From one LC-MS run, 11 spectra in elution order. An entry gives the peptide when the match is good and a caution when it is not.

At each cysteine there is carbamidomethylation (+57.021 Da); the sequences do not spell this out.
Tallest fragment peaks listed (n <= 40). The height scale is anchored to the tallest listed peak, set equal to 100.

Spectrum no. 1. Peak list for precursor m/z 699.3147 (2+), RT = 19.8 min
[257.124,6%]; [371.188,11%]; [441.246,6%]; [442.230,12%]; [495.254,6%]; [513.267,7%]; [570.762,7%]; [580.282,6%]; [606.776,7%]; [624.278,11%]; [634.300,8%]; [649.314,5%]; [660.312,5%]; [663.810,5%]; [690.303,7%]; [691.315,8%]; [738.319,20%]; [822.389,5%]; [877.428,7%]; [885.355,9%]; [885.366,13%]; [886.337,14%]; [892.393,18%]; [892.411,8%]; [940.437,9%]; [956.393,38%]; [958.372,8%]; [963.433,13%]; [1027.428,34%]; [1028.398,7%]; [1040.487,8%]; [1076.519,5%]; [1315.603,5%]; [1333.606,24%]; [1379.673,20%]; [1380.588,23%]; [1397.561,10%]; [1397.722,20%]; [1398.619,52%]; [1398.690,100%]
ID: unidentified
A peptide near this m/z would explain some peaks: ANALAAM(+15.99)NNSM(+15.99)TR (2+, m/z 698.81): b3 at 257.124, b5 at 441.246, y5 at 624.278, y6 at 738.319, y7 at 885.355, y8 at 956.393, y9 at 1027.428

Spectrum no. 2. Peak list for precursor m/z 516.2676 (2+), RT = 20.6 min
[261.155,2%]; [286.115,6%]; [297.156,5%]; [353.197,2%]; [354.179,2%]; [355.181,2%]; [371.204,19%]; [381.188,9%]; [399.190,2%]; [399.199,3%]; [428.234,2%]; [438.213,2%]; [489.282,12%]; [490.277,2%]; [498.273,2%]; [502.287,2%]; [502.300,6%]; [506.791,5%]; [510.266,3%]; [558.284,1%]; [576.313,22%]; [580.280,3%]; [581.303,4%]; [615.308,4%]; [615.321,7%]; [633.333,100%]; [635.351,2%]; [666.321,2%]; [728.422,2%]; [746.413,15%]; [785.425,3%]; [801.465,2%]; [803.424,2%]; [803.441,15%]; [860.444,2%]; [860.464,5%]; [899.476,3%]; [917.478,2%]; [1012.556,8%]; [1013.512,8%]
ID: YHKNGEKR, probability 0.30
Assigned peaks: y4 at 489.282

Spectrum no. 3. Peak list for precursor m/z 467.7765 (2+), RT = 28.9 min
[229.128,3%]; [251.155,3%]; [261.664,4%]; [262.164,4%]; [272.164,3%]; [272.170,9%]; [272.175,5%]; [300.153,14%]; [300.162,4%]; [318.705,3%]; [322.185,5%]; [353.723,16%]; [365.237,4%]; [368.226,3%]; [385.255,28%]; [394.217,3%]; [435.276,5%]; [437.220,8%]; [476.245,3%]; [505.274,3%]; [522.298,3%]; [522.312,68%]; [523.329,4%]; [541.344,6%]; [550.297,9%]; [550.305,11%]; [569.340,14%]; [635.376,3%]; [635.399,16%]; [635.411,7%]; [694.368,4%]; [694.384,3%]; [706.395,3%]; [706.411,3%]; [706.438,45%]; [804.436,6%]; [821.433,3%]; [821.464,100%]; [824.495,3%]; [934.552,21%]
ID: no peptide assigned

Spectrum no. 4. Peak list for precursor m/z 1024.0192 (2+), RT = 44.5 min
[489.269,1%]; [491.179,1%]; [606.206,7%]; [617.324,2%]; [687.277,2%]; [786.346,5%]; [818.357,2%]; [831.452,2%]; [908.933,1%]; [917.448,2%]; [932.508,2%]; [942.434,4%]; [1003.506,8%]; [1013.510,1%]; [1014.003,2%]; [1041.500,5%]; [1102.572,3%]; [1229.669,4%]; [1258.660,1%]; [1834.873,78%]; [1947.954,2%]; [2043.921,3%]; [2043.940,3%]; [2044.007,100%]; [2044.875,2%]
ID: no peptide assigned
A peptide near this m/z would explain some peaks: VIPYNDDPSITTIQDINK (2+, m/z 1023.52): y4 at 489.269, y5 at 617.324, y7 at 831.452, y8 at 932.508, y11 at 1229.669

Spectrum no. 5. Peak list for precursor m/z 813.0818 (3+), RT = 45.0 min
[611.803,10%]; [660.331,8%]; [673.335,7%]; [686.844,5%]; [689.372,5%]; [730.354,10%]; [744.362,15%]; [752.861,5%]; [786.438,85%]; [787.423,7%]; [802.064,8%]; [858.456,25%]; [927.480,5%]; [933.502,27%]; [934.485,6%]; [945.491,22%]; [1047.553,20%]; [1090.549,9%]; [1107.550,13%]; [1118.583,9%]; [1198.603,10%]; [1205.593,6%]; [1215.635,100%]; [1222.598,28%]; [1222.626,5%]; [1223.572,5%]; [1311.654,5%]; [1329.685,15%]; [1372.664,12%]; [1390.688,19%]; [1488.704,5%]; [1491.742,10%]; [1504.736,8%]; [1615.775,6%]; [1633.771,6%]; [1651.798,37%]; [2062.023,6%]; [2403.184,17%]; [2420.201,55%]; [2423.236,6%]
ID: no peptide assigned
A peptide near this m/z would explain some peaks: KSQTIDALSYNPANFPTVNVEK (3+, m/z 812.75): y7 at 786.438, y8 at 933.502, y9 at 1047.553, y10 at 1118.583, y11 at 1215.635, y12 at 1329.685, b19 at 2062.023

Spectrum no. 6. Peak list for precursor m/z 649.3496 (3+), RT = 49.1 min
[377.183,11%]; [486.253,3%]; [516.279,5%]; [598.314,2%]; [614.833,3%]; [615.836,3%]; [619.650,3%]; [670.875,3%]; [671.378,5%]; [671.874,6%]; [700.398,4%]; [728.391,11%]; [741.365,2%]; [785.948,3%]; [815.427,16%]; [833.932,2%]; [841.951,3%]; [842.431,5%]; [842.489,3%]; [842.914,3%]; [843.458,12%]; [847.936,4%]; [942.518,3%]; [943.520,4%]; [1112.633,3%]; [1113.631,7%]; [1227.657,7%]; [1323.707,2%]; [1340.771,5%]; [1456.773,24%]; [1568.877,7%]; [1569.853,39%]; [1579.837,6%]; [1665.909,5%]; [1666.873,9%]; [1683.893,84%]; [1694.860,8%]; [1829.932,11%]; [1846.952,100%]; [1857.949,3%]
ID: unknown

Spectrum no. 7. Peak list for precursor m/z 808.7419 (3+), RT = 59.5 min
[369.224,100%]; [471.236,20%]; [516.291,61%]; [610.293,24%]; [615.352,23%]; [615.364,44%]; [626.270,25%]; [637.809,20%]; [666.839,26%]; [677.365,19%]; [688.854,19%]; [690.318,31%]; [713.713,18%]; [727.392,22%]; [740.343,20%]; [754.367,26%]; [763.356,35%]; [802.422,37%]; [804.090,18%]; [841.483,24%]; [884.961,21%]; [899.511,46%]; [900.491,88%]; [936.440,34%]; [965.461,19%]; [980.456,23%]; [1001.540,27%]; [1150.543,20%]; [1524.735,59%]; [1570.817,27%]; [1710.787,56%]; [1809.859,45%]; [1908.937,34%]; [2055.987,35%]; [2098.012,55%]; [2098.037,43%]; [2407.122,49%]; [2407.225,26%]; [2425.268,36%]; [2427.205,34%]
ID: unidentified

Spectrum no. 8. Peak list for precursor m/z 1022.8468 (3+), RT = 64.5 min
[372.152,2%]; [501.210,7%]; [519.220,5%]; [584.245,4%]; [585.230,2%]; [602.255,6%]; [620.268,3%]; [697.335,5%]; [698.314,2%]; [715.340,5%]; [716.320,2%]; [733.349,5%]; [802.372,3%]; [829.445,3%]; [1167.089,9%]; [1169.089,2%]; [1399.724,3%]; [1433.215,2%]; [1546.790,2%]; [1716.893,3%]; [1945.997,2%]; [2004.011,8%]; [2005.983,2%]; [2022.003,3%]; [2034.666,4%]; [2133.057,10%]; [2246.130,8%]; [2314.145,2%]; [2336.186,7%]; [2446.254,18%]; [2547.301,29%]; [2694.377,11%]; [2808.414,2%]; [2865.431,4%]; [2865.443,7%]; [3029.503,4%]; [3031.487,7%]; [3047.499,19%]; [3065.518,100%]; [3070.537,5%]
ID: none found
A peptide near this m/z would explain some peaks: EAGNFTISLEGTEGLFSNGQAIYLYDKK (3+, m/z 1022.51): b4 at 372.152, b5 at 519.220, b6 at 620.268, b7 at 733.349, y6 at 829.445, y12 at 1399.724, y13 at 1546.790, y15 at 1716.893, y18 at 2004.011, y19 at 2133.057, y20 at 2246.130, y22 at 2446.254, y23 at 2547.301, y24 at 2694.377, y25 at 2808.414, y26 at 2865.431

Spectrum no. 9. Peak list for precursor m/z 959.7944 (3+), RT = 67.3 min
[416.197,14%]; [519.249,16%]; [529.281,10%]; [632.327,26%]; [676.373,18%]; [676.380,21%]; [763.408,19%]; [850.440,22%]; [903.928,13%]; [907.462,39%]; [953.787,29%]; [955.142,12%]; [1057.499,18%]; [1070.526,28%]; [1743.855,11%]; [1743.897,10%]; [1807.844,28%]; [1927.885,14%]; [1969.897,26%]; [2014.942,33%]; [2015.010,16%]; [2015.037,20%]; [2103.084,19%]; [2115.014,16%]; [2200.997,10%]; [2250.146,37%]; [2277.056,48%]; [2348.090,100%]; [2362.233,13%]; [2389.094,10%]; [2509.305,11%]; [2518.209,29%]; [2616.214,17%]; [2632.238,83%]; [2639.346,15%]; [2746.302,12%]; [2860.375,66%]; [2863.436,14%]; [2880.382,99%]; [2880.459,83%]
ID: no reliable match
A peptide near this m/z would explain some peaks: MLNGLAYVSYHTNDNLYGSSPYGALR (3+, m/z 959.46): b4 at 416.197, b5 at 529.281, y6 at 676.380, y7 at 763.408, y8 at 850.440, y9 at 907.462, y10 at 1070.526, y17 at 1927.885, b20 at 2200.997, y20 at 2277.056, y21 at 2348.090, y23 at 2518.209, y24 at 2632.238

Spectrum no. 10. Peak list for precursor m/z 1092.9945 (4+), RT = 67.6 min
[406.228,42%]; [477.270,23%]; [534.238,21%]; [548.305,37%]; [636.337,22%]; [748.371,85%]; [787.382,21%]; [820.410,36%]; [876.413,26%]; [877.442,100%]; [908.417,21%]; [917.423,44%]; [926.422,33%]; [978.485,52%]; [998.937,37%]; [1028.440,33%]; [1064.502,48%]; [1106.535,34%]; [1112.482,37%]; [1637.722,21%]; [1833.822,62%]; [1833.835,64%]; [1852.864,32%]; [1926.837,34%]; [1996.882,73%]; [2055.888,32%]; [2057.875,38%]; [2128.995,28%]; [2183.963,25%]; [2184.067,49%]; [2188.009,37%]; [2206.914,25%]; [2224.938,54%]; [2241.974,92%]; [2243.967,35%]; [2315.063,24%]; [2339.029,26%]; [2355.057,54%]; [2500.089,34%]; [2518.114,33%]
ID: unassigned

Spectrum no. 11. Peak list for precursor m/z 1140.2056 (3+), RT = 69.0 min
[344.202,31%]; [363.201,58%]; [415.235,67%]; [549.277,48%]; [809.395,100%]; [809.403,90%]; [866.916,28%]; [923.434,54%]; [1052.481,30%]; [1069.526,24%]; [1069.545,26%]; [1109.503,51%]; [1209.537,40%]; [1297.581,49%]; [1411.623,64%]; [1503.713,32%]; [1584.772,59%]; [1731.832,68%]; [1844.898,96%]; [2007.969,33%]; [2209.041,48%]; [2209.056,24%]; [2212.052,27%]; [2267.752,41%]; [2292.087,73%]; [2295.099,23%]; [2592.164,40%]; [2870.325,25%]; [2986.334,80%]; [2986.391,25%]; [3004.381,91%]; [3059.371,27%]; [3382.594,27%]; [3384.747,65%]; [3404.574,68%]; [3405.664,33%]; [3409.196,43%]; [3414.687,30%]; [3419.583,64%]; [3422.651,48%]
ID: not identified
A peptide near this m/z would explain some peaks: VMLAPNGGNTIADFTVELYNSTGENPYWTSR (3+, m/z 1139.88): b3 at 344.202, y3 at 363.201, b4 at 415.235, y4 at 549.277, y6 at 809.395, y7 at 923.434, y8 at 1052.481, y9 at 1109.503, y11 at 1297.581, y12 at 1411.623

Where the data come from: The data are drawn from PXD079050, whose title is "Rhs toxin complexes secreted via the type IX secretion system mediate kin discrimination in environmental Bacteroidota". Material from Chryseobacterium nematophagum was analysed. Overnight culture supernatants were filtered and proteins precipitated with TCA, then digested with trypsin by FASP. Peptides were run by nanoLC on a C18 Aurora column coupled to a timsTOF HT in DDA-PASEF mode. Sample details: material: culture supernatant (secreted proteins); genotype: wild type; time: overnight culture; extract: TCA precipitation. Digestion: trypsin. The instrument used was timsTOF HT.